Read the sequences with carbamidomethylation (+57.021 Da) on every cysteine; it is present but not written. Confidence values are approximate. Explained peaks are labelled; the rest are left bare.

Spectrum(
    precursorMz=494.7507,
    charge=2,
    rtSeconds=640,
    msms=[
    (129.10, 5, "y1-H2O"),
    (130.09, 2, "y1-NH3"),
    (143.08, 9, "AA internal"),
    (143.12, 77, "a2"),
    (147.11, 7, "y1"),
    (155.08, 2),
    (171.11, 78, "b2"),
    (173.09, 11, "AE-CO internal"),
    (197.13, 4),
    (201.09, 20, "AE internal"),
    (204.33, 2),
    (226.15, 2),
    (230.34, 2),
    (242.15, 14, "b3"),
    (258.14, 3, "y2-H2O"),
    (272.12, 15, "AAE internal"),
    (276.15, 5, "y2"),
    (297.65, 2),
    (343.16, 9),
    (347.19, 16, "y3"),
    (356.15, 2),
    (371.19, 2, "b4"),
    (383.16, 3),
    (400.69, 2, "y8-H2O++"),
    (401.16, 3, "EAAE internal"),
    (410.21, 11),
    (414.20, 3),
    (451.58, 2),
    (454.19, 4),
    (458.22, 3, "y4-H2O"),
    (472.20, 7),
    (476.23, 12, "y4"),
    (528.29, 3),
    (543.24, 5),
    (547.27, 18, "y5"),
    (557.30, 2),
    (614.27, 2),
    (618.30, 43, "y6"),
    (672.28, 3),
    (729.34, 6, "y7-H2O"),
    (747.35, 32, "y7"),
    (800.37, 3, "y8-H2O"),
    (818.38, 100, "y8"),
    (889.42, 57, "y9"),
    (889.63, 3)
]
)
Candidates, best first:
  VAAEAAEAEK (prob. 0.99)
Calculated monoisotopic mass: 987.4873 Da
Precursor error: -0.4 ppm
Share of listed intensity explained: 88%
Protein match: Small ribosomal subunit protein bS16m (mrps-16, Q10129)
Species: Caenorhabditis elegans
Observed mass: 987.487 Da

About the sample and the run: Source species: Caenorhabditis elegans. Sample conditions: material: embryos; treatment: heat stress (26 °C); extract: GFP-Trap immunoprecipitation. Protease: trypsin. The fragmentation method was HCD, and the measurements were made on Orbitrap Exploris 480.